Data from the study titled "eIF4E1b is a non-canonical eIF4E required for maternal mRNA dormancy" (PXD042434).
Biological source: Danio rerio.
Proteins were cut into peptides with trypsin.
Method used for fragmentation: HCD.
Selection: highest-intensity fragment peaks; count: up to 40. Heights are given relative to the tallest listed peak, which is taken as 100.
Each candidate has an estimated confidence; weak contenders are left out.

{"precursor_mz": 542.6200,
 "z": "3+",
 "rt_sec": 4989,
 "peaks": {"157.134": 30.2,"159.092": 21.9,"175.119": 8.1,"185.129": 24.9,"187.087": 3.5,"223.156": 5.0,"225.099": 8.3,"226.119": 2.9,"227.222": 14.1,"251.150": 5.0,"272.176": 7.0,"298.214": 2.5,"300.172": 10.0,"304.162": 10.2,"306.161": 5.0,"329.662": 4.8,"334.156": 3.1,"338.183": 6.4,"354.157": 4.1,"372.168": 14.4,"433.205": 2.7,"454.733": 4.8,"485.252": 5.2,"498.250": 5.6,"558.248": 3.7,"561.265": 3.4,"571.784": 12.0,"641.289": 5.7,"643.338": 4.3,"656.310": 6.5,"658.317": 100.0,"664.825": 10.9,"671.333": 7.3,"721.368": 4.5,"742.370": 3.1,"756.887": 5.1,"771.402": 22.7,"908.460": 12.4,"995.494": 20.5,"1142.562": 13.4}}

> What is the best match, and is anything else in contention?
LALWFSHIPQEER
ID confidence: near certain, 99%

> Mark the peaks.
mz,ion
658.32,y5
157.13,a2
185.13,b2
771.40,y6
159.09,imm W
995.49,y8
372.17,int FSH
1142.56,y9
908.46,y7
571.78,y9^2
664.83,y10^2
304.16,y2
300.17,int LW
225.10,int SH
175.12,y1
272.18,int LW-CO
656.31,y10-NH3^2
338.18,int SHI
641.29,y5-NH3
498.25,y8^2
485.25,int FSHI
756.89,y12^2
223.16,int HI-CO
306.16,int WF-CO
251.15,int HI
329.66,y5^2
454.73,y7^2
721.37,y11^2
354.16,int FSH-H2O
558.25,int WFSH
561.27,y4
334.16,int WF
226.12,int PQ
433.21,y3
298.21,b3

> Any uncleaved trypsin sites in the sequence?
No missed cleavages.

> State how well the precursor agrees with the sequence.
The calculated m/z is 542.6193, so the error is +1.2 ppm.

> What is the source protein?
NLR family member X1 (nlrx1, E7FDW7), residues 105 to 117.